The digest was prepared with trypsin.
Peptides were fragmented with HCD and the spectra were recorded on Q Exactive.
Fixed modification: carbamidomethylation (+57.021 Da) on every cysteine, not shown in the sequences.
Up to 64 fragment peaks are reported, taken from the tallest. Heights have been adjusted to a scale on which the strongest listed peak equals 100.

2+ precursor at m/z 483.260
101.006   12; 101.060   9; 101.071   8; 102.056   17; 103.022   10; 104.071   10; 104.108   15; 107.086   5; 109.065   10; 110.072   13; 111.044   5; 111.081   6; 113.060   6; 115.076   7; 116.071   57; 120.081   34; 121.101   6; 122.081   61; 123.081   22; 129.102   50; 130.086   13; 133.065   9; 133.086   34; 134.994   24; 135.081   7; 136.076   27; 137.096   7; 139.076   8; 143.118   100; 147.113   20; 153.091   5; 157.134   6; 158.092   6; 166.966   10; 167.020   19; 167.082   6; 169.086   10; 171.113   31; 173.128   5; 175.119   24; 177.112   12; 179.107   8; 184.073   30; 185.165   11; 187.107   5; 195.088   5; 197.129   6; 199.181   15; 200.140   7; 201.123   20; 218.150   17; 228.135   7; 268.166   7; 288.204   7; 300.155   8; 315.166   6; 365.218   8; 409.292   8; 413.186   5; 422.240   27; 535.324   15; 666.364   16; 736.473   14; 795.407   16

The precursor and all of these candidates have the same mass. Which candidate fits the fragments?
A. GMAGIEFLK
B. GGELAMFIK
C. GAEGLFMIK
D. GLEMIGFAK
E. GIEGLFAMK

Choice D, GLEMIGFAK. Matched b and y ions by option: 1 for A, 1 for B, 1 for C, 10 for D and 5 for E.

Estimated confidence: near certain, 99%
Assigned peaks:
y1+	147.113
y2+	218.150
y3+	365.218
y4+	422.240
y5+	535.324
y5++	268.166
y6+	666.364
y7+	795.407
b2+	171.113
b3+	300.155
y1-H2O+	129.102
y1-NH3+	130.086
y2-H2O+	200.140
y2-NH3+	201.123
b4-H2O+	413.186
a2+	143.118
imm(E)	102.056
imm(F)	120.081